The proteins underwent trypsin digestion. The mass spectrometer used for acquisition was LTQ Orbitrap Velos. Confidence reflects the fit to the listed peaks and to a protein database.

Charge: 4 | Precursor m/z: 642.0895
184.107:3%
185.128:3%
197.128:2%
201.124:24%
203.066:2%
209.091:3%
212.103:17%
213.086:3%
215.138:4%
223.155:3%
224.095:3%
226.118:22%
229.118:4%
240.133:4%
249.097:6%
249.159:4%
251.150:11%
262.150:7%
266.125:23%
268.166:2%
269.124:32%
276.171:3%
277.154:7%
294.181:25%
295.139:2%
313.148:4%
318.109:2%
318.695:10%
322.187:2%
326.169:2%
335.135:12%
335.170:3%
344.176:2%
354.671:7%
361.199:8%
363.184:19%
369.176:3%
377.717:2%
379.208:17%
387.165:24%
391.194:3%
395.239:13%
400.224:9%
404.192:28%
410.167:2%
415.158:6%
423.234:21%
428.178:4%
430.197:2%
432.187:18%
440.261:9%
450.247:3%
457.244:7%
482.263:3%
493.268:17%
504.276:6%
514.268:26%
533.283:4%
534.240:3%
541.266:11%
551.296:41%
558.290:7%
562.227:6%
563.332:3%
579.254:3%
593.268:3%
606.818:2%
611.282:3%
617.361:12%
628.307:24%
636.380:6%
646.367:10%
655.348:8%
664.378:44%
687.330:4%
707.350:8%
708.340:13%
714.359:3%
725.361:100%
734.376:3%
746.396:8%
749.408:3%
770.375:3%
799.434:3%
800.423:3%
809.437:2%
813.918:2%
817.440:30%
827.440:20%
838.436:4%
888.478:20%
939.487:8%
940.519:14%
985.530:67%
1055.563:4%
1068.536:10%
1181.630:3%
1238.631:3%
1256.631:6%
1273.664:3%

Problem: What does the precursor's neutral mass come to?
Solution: Neutral mass = 4 × (m/z − 1.00728) = 2564.329 Da.

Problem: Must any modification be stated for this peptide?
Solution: No, none.

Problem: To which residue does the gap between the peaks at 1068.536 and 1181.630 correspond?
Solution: Observed 113.094, residue mass 113.084, matched to leucine or isoleucine (L/I).

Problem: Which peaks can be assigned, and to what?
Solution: {"y(2) +FK": 294.181, "y(3) +Y": 457.244, "y(4) +G": 514.268, "y(5) +N": 628.307, "y(6) +P": 725.361, "y(6)^2": 363.184, "y(7) +I": 838.436, "y(8) +T": 939.487, "y(9) +E": 1068.536, "y(10) +I": 1181.630, "y(11)^2 +K": 655.348, "y(13)^3 +SN": 504.276, "b(4)": 423.234, "b(5) +Q": 551.296, "b(6) +L": 664.378, "b(7) +Y": 827.440, "b(8) +L": 940.519, "b(9) +D": 1055.563, "b(11) +SN": 1256.631, "b(13)^2 +KI": 749.408, "b(14)^2 +E": 813.918, "y(2)-H2O": 276.171, "y(2)-NH3": 277.154, "y(5)-NH3": 611.282, "y(6)-NH3": 708.340, "y(6)-NH3^2": 354.671, "b(3)-H2O": 268.166, "b(5)-H2O": 533.283, "b(6)-H2O": 646.367, "b(7)-H2O": 809.437, "b(11)-H2O": 1238.631, "a(4)": 395.239, "a(6)": 636.380, "internal PN-CO": 184.107, "internal AI": 185.128, "internal TI-H2O": 197.128, "internal LD-CO": 201.124, "internal DS": 203.066, "internal PN": 212.103, "internal TI": 215.138, "internal IH-CO": 223.155, "internal LD": 229.118, "internal IH": 251.150, "internal HQ": 266.125, "internal PNG": 269.124, "internal AIH": 322.187, "internal NGY": 335.135, "internal IHQ": 379.208, "internal PNGY": 432.187, "internal AIHQ": 450.247, "internal PNGYF": 579.254}

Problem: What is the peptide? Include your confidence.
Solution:
  TAIHQLYLDSNKIETIPNGYFK, high

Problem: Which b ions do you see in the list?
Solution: b4, b5, b6, b7, b8, b9, b11, b13 and b14.

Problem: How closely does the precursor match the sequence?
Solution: We calculate m/z 642.0891, so the error is +0.5 ppm.

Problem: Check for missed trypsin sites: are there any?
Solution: Missed after K12; count 1.

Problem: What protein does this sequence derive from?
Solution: Prolargin (PRELP, P51888), residues 242 to 263.